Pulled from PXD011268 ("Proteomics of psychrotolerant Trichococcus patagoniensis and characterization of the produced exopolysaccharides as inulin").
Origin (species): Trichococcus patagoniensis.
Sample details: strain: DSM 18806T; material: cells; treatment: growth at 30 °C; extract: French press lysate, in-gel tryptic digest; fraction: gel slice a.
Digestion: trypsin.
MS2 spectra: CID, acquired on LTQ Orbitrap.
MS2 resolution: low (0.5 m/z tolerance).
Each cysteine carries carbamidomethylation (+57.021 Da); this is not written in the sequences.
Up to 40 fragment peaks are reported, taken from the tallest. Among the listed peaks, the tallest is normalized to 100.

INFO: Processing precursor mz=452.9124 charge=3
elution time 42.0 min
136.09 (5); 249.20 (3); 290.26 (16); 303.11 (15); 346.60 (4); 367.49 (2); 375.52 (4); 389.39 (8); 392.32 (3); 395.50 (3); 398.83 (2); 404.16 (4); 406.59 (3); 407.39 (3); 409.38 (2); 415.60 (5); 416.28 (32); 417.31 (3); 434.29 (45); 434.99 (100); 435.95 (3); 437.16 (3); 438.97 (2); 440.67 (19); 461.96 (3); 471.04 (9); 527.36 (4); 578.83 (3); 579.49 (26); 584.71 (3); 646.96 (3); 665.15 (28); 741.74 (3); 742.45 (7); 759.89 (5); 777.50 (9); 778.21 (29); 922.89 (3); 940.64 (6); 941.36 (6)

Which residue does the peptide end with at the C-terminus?
R, that is, arginine.

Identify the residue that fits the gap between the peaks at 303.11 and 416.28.
The step is 113.17; leucine or isoleucine (L/I) has residue mass 113.08 and matches it.

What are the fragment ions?
303.11: y2 +QR | 416.28: y3 +I | 579.49: y4 +Y | 346.60: y5 2+ +I | 404.16: y6 2+ +D | 584.71: y9 2+ +TFL | 665.15: b6 | 778.21: b7 +I | 389.39: b7 2+ | 941.36: b8 +Y | 471.04: b8 2+ | 290.26: y4 2+ or b3 | 136.09: Y immonium | 417.31: y3 isotope

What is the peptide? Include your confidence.
TSTFLDIYIQR, confident

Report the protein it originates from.
Formate acetyltransferase (C8U37_10827, A0A2T5IKY9), residues 268 to 278.

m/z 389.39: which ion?
m/z 389.39 is labelled b7 2+, which refers to the first 7 residues (TSTFLDI), charge 2+.